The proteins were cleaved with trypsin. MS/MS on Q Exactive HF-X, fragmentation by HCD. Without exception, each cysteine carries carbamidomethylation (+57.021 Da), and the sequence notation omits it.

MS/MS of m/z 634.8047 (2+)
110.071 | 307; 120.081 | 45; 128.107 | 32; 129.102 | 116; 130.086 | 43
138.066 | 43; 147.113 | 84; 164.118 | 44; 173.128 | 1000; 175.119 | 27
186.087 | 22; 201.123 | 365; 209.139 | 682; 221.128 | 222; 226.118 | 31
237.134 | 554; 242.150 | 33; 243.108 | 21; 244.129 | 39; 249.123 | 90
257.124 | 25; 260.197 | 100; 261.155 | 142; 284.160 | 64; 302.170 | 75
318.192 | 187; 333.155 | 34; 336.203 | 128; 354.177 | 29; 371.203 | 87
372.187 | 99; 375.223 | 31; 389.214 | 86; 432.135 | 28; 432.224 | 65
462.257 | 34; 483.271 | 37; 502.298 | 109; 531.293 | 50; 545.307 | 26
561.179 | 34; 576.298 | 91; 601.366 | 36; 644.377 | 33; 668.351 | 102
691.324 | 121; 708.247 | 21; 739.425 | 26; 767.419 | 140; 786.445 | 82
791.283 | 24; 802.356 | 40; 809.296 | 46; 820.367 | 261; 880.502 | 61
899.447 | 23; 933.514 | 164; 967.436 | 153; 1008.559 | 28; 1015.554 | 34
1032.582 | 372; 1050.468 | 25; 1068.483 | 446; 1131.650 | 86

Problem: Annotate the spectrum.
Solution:
m/z 120.081: immonium F
m/z 129.102: y1-H2O
m/z 130.086: y1-NH3
m/z 147.113: y1
m/z 173.128: a2
m/z 201.123: b2
m/z 260.197: y2
m/z 284.160: b3-H2O
m/z 302.170: b3
m/z 375.223: y3
m/z 432.135: int DNSD
m/z 462.257: y4
m/z 576.298: y5
m/z 691.324: y6
m/z 802.356: y7-H2O
m/z 820.367: y7
m/z 967.436: y8
m/z 1050.468: y9-H2O
m/z 1068.483: y9

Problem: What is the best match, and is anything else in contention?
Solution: TVTFEDNSDIK 99%
Probably co-isolated: HVVFGQVIQNK [z=2] - b2 237.134, y2 261.155, b3 336.203, y3 389.214, b4 483.271, y4 502.298, y5 601.366, b6 668.351, b7 767.419, y7 786.445, b8 880.502, y8 933.514, b9 1008.559, y9 1032.582, y10 1131.650